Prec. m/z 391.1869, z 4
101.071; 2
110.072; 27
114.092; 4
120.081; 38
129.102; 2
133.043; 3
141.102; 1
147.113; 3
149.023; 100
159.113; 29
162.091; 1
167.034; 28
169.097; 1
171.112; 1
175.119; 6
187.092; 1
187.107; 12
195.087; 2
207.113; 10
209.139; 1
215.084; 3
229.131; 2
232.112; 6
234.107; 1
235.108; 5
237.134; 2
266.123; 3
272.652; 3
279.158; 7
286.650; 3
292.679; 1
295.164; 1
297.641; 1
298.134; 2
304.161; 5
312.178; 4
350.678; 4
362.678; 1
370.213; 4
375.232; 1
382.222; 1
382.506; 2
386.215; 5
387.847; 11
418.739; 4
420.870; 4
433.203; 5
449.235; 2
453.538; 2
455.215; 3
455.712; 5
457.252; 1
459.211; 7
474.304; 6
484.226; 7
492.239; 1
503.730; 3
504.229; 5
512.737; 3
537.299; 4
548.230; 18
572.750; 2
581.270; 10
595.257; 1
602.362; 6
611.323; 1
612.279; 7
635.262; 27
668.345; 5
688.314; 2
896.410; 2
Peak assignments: {"imm. Q": 101.071, "imm. H": 110.072, "imm. F": 120.081, "a2": 159.113, "b2-H2O": 169.097, "b2": 187.107, "y5-H2O++": 297.641, "y5-NH3++": 298.134, "y9+++": 387.847, "y10+++": 420.870, "y11+++": 459.211, "y4": 484.226, "y12+++": 492.239, "y8-H2O++": 503.730, "y8-NH3++": 504.229, "y8++": 512.737, "y9-NH3++": 572.750, "y9++": 581.270, "y5-NH3": 595.257, "y5": 612.279, "y11++": 688.314, "y7": 896.410}
Shortlist:
#1 SVDVHQFHQGHRD (0.99)
Elemental formula: C66H96N24O21
Theoretical neutral mass: 1560.7182 Da
Precursor mass error: +0.2 ppm
Intensity explained: 36%
Backbone bonds with an ion: 8 of 12
Protein match: asparagine synthase (glutamine-hydrolyzing) (TGVEG_253430, B9PWN3)
Organism: Toxoplasma gondii
Order not shown by the fragments: F7-H8, G10-D13

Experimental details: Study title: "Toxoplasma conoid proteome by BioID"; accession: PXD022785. Sample species: Toxoplasma gondii RH. About 2 billion tachyzoites given 150 µM biotin for 24 h, lysed in RIPA, streptavidin magnetic bead enrichment, on-bead trypsin digestion, C18 desalting; nano-UPLC C18 30-min gradient, Q Exactive DDA top-20 HCD, positive mode. The sample: strain: RH Δku80 TATi; material: tachyzoites; treatment: biotin; dose: 150 µM; time: 24 h; medium: ED1 medium in human foreskin fibroblasts; extract: streptavidin pulldown. Digestion protease: trypsin. Instrument = Q Exactive.